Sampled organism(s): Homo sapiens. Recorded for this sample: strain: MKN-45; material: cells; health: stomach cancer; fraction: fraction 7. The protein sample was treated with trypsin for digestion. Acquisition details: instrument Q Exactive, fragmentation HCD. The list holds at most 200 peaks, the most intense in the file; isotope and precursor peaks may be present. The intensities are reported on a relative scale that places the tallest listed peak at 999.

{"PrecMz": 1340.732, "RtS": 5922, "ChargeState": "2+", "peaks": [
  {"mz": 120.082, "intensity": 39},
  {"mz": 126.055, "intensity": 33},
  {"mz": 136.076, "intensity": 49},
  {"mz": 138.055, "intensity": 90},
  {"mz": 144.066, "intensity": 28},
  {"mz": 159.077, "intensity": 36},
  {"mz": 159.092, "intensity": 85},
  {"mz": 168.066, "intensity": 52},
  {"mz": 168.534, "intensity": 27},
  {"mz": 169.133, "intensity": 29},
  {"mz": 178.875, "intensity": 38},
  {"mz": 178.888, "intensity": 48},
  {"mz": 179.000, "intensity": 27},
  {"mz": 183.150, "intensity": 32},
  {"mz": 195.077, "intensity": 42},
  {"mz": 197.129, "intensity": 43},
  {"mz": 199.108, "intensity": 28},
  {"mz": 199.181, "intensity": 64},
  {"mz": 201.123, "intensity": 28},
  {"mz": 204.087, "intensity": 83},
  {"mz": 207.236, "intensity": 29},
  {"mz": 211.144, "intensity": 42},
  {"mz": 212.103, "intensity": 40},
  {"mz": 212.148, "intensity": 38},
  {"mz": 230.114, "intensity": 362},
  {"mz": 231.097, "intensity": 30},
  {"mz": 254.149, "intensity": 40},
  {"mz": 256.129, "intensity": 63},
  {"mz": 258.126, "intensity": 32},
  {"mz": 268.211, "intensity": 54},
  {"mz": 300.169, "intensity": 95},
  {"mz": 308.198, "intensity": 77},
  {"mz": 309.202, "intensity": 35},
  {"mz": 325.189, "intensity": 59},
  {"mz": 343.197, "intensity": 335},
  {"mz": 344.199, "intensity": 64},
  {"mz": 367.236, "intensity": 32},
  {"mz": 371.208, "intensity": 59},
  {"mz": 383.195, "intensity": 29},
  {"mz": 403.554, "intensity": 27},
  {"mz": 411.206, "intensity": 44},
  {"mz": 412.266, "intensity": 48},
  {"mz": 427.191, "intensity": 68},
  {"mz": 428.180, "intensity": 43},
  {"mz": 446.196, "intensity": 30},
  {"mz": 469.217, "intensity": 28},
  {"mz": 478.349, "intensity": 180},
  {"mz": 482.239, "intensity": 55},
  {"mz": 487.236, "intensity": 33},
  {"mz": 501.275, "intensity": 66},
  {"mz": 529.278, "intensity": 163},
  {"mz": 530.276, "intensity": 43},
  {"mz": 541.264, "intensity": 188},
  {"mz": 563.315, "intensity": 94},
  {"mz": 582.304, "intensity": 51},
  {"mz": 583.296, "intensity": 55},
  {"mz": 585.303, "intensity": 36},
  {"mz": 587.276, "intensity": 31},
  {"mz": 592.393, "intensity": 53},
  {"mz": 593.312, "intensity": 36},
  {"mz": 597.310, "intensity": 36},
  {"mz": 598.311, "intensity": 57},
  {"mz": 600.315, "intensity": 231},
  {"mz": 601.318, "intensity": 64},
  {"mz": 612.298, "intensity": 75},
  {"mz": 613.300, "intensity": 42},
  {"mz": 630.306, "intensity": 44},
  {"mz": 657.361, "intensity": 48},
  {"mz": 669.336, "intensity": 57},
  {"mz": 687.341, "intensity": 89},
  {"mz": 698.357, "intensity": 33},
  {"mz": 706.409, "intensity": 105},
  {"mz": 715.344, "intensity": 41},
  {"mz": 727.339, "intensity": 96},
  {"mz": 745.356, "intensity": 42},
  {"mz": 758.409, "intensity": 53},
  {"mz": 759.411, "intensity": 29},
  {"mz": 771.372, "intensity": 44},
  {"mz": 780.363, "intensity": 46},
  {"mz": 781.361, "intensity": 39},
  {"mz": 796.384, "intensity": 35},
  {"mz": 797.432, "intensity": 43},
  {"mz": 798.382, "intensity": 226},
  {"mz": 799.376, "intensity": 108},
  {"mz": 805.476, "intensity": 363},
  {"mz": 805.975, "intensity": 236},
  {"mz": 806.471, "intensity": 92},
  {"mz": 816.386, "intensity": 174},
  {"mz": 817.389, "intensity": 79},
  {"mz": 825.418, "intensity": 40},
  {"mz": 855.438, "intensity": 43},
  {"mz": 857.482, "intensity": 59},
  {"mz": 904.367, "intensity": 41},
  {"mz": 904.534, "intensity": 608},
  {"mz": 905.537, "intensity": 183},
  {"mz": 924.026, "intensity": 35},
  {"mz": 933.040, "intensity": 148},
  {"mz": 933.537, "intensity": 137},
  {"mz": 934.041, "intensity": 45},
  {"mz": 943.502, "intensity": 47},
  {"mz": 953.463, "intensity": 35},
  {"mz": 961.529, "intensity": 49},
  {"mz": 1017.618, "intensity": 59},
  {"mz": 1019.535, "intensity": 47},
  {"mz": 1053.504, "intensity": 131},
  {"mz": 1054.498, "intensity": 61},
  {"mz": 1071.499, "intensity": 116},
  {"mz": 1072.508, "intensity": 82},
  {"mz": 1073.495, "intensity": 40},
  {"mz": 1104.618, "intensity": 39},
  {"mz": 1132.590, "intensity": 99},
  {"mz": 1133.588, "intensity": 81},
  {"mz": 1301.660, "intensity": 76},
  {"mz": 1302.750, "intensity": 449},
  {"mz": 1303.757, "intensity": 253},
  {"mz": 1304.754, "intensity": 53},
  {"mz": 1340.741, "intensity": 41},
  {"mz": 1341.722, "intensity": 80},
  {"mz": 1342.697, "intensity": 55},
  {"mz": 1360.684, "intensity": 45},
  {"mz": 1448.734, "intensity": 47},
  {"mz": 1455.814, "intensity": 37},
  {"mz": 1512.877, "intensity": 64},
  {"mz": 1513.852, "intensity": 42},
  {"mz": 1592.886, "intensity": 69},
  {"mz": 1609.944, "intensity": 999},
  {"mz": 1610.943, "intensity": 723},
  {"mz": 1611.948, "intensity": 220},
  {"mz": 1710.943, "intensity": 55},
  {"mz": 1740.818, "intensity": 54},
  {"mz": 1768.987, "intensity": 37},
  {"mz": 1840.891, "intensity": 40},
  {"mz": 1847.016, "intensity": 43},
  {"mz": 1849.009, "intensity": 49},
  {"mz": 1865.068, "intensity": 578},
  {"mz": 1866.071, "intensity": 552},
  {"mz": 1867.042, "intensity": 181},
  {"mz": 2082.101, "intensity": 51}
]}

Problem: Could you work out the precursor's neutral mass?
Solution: 2679.449 Da. Working: subtract the proton mass 1.00728 from the m/z, then multiply by 2.

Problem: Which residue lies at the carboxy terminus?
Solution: Lysine, symbol K.

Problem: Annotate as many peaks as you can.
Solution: 268.211: y2, 478.349: y4, 592.393: y5, 904.534: y8, 1017.618: y9, 1302.750: y12, 1512.877: y14, 1609.944: y15, 805.476: y15^2+, 1865.068: y18, 933.040: y18^2+, 230.114: b2, 343.197: b3, 529.278: b4, 600.315: b5, 687.341: b6, 816.386: b7, 1071.499: b10, 924.026: y18-H2O^2+, 212.103: b2-H2O, 325.189: b3-H2O, 582.304: b5-H2O, 583.296: b5-NH3, 669.336: b6-H2O, 798.382: b7-H2O, 1053.504: b10-H2O, 1360.684: b13-H2O, 159.077: int AS, 183.150: int PL-CO, 199.108: int TP, 201.123: int SL, 211.144: int PL, 256.129: int PGT, 258.126: int WA, 300.169: int LW, 308.198: int PPL, 371.208: int LWA, 427.191: int PSQN, 159.092: Imm-W, 309.202: int PPL M+1, 344.199: b3 M+1, 601.318: b5 M+1, 805.975: y15^2+ M+1, 806.471: y15^2+ M+2, 817.389: b7 M+1, 905.537: y8 M+1, 933.537: y18^2+ M+1, 934.041: y18^2+ M+2, 1072.508: b10 M+1, 1303.757: y12 M+1, 1304.754: y12 M+2, 1610.943: y15 M+1, 1611.948: y15 M+2, 1866.071: y18 M+1

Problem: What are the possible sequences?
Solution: TQLWASEPGTPPLPTSLPSQNPILK(+8.01) (confidence 99%)

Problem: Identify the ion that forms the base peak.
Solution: You are looking at y15 at m/z 1609.944, which corresponds to the last 15 residues (PPLPTSLPSQNPILK), charge 1+.

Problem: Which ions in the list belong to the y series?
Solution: y2, y4, y5, y8, y9, y12, y14, y15 and y18.